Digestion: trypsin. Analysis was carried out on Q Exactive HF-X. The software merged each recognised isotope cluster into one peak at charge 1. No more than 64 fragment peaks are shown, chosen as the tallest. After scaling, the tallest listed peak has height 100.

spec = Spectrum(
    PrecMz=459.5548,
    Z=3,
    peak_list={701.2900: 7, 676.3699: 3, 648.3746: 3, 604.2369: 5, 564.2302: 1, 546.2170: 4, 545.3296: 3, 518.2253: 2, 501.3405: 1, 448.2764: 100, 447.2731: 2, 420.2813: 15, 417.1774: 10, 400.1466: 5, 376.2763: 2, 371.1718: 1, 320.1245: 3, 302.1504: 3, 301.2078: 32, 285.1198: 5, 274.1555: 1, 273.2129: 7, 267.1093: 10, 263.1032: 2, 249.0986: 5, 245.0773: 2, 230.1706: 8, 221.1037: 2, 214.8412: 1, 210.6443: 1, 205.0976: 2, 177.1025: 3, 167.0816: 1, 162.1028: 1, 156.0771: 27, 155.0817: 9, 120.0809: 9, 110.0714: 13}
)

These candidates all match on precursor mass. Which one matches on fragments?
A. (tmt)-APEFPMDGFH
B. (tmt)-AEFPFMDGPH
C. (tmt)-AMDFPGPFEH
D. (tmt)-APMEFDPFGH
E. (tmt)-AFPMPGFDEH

E, namely (tmt)-AFPMPGFDEH. Matched b and y ions per candidate: 2 for A, 2 for B, 3 for C, 2 for D and 9 for E.

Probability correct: 0.99
Ion assignments: 110.0714 (imm H); 120.0809 (imm F); 155.0817 (PG internal); 156.0771 (y1); 177.1025 (GF-CO internal); 205.0976 (GF internal); 230.1706 (cleaved tag); 245.0773 (DE internal); 263.1032 (FD internal); 267.1093 (y2-H2O); 273.2129 (a1); 285.1198 (y2); 301.2078 (b1); 302.1504 (PGF internal); 320.1245 (GFD internal); 400.1466 (y3); 417.1774 (PGFD internal); 420.2813 (a2); 448.2764 (b2); 545.3296 (b3); 546.2170 (PGFDE internal); 604.2369 (y5); 648.3746 (a4); 676.3699 (b4); 701.2900 (y6)